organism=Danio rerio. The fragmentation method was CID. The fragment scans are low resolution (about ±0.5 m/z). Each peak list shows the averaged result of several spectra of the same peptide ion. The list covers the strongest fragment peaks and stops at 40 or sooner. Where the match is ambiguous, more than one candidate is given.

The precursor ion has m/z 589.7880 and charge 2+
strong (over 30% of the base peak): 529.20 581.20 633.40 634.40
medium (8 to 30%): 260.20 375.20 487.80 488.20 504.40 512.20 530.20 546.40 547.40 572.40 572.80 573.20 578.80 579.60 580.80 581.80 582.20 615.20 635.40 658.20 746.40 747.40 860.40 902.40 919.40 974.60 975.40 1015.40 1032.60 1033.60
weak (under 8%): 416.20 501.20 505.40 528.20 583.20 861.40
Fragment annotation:
y5 633.40
parent-H2O^2 581.20
y5 isotope 634.40
b5-NH3 529.20
b5 546.40
y6 746.40
b9 1032.60
y4 504.40
y8 974.60
y8^2 487.80
y7 860.40
y2 260.20
y8 isotope 975.40
y3 375.20
b9 isotope 1033.60
b9-NH3 1015.40
b8 919.40
b5-NH3 isotope 530.20
y6 isotope 747.40
b5 isotope 547.40
b6-NH3 658.20
b8-NH3 902.40
b4-NH3 416.20
y4 isotope 505.40
y7 isotope 861.40
b5-H2O 528.20
Candidate: GFNNIEEDIK (very high)
Modifications: none
Molecular formula: C51H79N13O19
Theoretical neutral mass: 1177.5615 Da
Backbone bonds with an ion: 8 of 9
Stretches of unproven order: G1-F2